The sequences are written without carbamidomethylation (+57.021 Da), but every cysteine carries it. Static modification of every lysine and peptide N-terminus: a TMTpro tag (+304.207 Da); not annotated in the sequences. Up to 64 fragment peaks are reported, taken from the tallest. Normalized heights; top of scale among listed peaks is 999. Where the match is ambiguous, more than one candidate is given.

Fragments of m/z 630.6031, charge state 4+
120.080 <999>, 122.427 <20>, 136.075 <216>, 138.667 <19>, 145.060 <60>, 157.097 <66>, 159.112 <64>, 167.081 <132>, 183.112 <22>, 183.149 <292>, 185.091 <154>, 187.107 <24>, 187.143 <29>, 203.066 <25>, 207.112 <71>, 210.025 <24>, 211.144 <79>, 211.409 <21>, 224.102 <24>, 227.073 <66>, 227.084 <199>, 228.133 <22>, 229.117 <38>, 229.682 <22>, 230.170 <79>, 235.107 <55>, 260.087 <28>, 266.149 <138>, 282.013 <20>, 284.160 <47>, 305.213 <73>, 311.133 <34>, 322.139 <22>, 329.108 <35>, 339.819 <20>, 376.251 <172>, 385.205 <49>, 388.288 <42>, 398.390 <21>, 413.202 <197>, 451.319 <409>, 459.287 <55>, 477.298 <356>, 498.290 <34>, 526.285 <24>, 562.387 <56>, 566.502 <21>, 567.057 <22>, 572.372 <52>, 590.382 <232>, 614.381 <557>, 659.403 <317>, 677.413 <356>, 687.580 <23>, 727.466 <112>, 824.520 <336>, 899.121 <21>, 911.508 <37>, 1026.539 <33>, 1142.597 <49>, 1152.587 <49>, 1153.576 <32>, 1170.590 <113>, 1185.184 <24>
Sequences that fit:
* ATLSFSDGSPSVELPIYK, 99%
Elemental formula: C103[13C]14H185N21[15N]4O35 | Explained intensity: 87% | Cleavages seen: 11 of 17 | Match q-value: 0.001 | Measured neutral mass: 2518.383 Da | Residues the ladder does not order: F5-S6, G8-S9, P10-L14
Ion assignments: imm. F at 120.08, imm. Y at 136.08, internal-GS at 145.06, internal-SP-CO at 157.10, internal-SV-CO at 159.11, internal-SP-H2O at 167.08, internal-LP-CO at 183.15, internal-SP at 185.09, internal-SV at 187.11, internal-SD at 203.07, internal-SF-CO at 207.11, internal-LP at 211.14, internal-VE at 229.12, internal-SF at 235.11, internal-SDG at 260.09, internal-PSV-H2O at 266.15, internal-PSV at 284.16, tag ion at 305.21, internal-SFS at 322.14, b(1) at 376.25, internal-PSVE at 413.20, y(1) at 451.32, b(2)-H2O at 459.29, b(2) at 477.30, internal-PSVEL at 526.29, a(3) at 562.39, b(3)-H2O at 572.37, b(3) at 590.38, y(2) at 614.38, b(4)-H2O at 659.40, b(4) at 677.41, y(3) at 727.47, y(4) at 824.52, b(6) at 911.51, b(7) at 1026.54, a(9) at 1142.60, b(9)-H2O at 1152.59, b(9) at 1170.59

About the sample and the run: enzyme=trypsin. Acquisition was done on Orbitrap Exploris 480. The software merged each recognised isotope cluster into one peak at charge 1.